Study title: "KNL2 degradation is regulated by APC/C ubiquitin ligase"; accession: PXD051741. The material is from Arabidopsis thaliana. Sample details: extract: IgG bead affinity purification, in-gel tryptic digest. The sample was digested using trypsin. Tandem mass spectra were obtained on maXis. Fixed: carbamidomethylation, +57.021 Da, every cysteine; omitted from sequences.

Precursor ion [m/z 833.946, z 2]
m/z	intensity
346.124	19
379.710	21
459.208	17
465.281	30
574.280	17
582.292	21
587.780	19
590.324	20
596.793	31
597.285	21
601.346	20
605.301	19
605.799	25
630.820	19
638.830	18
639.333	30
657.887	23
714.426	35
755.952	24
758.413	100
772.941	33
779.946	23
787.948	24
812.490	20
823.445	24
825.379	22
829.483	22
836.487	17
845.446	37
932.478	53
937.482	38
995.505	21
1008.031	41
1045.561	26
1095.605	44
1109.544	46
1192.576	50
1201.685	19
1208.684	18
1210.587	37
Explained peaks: 1095.605 -> y11 | 1208.684 -> y12 | 346.124 -> b3 | 459.208 -> b4
Leading candidate: SEEIIGFSSSAVSILK [weak, 60%]
Measured neutral mass: 1665.877 Da